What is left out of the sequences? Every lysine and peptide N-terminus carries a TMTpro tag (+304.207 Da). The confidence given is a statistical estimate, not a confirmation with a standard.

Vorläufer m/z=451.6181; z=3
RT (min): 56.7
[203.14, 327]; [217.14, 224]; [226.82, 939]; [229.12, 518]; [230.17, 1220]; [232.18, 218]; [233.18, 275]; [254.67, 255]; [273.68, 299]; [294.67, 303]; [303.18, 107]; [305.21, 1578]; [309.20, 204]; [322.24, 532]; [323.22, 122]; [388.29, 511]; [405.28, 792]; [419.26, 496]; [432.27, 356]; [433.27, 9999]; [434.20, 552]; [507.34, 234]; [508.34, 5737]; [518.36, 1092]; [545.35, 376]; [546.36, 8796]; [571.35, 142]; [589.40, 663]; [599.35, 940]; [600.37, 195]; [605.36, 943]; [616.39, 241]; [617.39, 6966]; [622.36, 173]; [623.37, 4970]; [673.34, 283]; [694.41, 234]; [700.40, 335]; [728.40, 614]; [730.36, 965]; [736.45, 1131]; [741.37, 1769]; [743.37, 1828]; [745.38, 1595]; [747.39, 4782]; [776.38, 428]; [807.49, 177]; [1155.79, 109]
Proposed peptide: QLALDGK (prob. 50%); alternatively QLAIDGK (prob. 50%)
Observed mass: 1351.832 Da
Labelled peaks for the leading candidate: 508.34 -> y2, 254.67 -> y2++, 623.37 -> y3, 736.45 -> y4, 807.49 -> y5, 433.27 -> b1, 546.36 -> b2, 617.39 -> b3, 605.36 -> y3-H2O, 303.18 -> y3-H2O++, 600.37 -> b3-NH3, 405.28 -> a1, 518.36 -> a2, 589.40 -> a3, 229.12 -> internal LD, 305.21 -> intact tag

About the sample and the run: Organism: Bdellovibrio bacteriovorus HD100. The sample was digested using trypsin. The data come from Orbitrap Fusion Lumos.